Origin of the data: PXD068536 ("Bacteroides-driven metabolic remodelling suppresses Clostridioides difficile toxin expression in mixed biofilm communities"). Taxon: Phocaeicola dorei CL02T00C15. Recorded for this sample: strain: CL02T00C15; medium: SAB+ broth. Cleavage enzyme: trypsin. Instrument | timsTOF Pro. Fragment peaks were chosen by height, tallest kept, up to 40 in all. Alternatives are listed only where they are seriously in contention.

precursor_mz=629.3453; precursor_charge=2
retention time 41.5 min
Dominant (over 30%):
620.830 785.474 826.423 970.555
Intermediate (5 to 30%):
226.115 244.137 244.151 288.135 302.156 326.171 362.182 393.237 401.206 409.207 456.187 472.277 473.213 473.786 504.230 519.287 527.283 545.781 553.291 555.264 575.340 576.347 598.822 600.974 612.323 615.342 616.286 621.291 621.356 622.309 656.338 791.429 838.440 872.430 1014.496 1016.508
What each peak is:
y_5	575.34
y_7 +PI	785.47
y_7++	393.24
y_9 +GQ	970.56
b_2 +WT	288.14
b_4 +GQ	473.21
b_4-NH3	456.19
parent-NH3++	620.83
PID internal	326.17
Top hit: WTGQPIDVTLK - 90%
Modified residues: none
Calculated monoisotopic mass: 1256.6765 Da
Mass error: -0.3 ppm
Matched intensity: 43%
Backbone bonds with an ion: 3 of 10
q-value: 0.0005
Precursor neutral mass: 1256.676 Da
Order not shown by the fragments: W1-T2, G3-Q4, P5-I6, D7-K11